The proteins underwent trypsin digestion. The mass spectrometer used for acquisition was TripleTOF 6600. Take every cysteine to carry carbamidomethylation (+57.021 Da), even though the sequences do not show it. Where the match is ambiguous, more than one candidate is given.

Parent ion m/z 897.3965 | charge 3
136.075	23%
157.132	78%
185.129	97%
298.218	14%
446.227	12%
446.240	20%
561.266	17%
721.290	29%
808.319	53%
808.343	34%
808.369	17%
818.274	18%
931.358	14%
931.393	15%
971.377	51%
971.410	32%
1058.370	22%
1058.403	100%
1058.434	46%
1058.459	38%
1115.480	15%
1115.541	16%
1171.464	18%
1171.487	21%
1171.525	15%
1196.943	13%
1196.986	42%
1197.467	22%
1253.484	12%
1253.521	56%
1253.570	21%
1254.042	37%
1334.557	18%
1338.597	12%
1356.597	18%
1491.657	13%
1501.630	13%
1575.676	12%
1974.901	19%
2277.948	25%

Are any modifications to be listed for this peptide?
Modifications to report: none.

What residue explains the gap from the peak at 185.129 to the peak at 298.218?
The spacing comes out at 113.089. That corresponds to leucine or isoleucine (L/I), residue mass 113.084.

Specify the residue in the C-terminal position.
That is lysine (K).

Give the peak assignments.
b2 185.13; a2 157.13; y23(2+) 1253.52; y8 808.32; y9 971.38; y10 1058.43; y22(2+) 1196.99; y7 721.29; y21 2277.95; imm. Y 136.08; y11 1171.49; y5 446.24; y12 1334.56; b13 1356.60; y6 561.27; b10 1115.48; b3 298.22; b14-18 1501.63; y15 1575.68; b13-18 1338.60

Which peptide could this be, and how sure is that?
AILDSSDEHFPGSYLSYSCDGGANK
Match confidence: 99%